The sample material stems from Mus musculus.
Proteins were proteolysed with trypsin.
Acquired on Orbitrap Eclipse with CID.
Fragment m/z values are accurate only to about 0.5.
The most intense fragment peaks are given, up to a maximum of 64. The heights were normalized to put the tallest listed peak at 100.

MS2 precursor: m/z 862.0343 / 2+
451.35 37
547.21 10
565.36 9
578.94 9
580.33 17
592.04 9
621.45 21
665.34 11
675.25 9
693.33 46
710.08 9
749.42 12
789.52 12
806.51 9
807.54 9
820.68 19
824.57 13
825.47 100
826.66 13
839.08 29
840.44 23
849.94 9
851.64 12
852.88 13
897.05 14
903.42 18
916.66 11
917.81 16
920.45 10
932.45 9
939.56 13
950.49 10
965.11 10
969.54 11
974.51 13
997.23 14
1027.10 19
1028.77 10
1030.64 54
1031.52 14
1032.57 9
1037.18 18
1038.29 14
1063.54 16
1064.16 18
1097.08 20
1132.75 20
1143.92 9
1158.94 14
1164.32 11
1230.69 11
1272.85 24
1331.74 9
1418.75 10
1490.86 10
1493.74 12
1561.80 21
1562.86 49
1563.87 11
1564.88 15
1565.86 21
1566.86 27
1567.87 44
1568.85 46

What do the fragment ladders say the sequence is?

From precursor m/z 862.0343 and charge 2+, the neutral mass comes to 1722.054 Da.

y series read C-terminus first; origin at water plus a proton (19.018):
y1 451.35: +432.33 = K(+304.21)
y3 621.45: +170.10 = a mass that would fit A + V, or G + L/I
y4 749.42: +127.97 = Q
y5 820.68: +71.26 = A
y7 1030.64: +209.96 = a mass that would fit L/I + P
y8 1143.92: +113.28 = L/I
y9 1230.69: +86.77 = S
y10 1331.74: +101.05 = T
Gap between the last y ion and the whole peptide (MH+): 391.32 = S with the terminal +304.21

For the b series, read from the N-terminus and start from a proton (1.007):
b(n) 580.33: +579.32 = a mass that would fit C(+57.02) + D, or F + Q, or M(+15.99) + Q, after taking off the terminal +304.21
b(n) 693.33: +113.00 = L/I
b(n) 903.42: +210.09 = a mass that would fit L/I + P
b(n) 974.51: +71.09 = A
b(n) 1272.85: +298.34 = an unassigned stretch
Remainder from the last b ion to MH+ minus water: 432.20 = K(+304.21)

Putting the steps together: (tmtpro)-STSL<210.09>AQ<170.10>K(tmtpro). This is not a full sequence. L = Leu or Ile.

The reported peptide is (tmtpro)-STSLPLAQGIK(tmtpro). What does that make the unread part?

- PL: calculated 210.137, observed 210.09
- GI: calculated 170.106, observed 170.10
Whole peptide: calculated 1722.054 Da, measured 1722.054.

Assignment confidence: 0.99
Labelled peaks: y1 (451.35) | b3 (580.33) | y3 (621.45) | a4 (665.34) | b4 (693.33) | y4 (749.42) | y5 (820.68) | b6 (903.42) | b7 (974.51) | y7 (1030.64) | y7 iso1 (1031.52) | y8 (1143.92) | y9 (1230.69) | b10 (1272.85) | y10 (1331.74)